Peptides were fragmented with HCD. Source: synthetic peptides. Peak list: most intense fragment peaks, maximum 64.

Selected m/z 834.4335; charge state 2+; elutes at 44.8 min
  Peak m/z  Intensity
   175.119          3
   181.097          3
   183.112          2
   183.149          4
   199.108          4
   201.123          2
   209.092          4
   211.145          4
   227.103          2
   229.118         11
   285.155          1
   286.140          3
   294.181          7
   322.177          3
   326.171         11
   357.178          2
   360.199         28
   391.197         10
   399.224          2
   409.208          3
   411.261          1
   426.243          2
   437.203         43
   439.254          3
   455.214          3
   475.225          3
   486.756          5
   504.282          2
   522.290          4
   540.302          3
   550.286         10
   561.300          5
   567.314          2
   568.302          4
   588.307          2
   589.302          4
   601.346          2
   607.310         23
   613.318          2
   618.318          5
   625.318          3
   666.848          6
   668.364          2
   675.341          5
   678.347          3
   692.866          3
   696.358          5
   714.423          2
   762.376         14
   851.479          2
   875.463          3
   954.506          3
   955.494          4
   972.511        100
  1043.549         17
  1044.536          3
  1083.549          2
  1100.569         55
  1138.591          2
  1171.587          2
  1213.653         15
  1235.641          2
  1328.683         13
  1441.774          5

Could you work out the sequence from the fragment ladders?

The 2+ precursor at m/z 834.4335 corresponds to a neutral mass of 1666.852 Da.

Starting from water plus a proton (19.018), the y series reads from the C-terminus:
y1 175.119: +156.101 = R
y3 360.199: +185.080 = a mass that would fit A + N, or G + Q
y4 475.225: +115.026 = D
y5 588.307: +113.082 = L/I
y6 675.341: +87.034 = S
y7 762.376: +87.035 = S
y8 875.463: +113.087 = L/I
y9 972.511: +97.048 = P
y10 1043.549: +71.038 = A
y11 1100.569: +57.020 = G
y12 1213.653: +113.084 = L/I
y13 1328.683: +115.030 = D
y14 1441.774: +113.091 = L/I
The whole peptide (MH+) lies 226.09 above the last y ion, matching a mass that would fit E + P

b series, N-terminal residue first, counted from a proton (1.007):
b2 227.103: +226.096 = a mass that would fit E + P
b4 455.214: +228.111 = a mass that would fit D + L/I, or E + V, or M + P
b5 568.302: +113.088 = L/I
b6 625.318: +57.016 = G
b7 696.358: +71.040 = A

Sequence with mass gaps: <226.096>LDLGAPLSSLD<185.080>R. I and L are not distinguished.

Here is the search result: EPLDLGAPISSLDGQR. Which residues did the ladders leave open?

Gap 226.096 -> EP (226.095)
Gap 185.080 -> GQ (185.080)
Whole peptide: calculated 1666.853 Da, measured 1666.852.

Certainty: high
Identified fragments: y1 at 175.12, y3 at 360.20, y4 at 475.23, y5 at 588.31, y6 at 675.34, y7 at 762.38, y8 at 875.46, y9 at 972.51, y9++ at 486.76, y10 at 1043.55, y11 at 1100.57, y12 at 1213.65, y13 at 1328.68, y14 at 1441.77, b2 at 227.10, b4 at 455.21, b5 at 568.30, b6 at 625.32, b7 at 696.36, y9-H2O at 954.51, y9-NH3 at 955.49, y11-NH3 at 1083.55, b2-H2O at 209.09, b3-H2O at 322.18, b4-H2O at 437.20, b5-H2O at 550.29, b6-H2O at 607.31, b7-H2O at 678.35, a2 at 199.11, a5 at 540.30, a7 at 668.36, int IS-H2O at 183.11, int PL-CO at 183.15, int IS at 201.12, int PL at 211.15, int LD at 229.12, int DLG at 286.14, int PLD at 326.17, int DLGA at 357.18, int LDLG at 399.22, int PLDL at 439.25, int PLDLGA at 567.31, int PISSLD at 613.32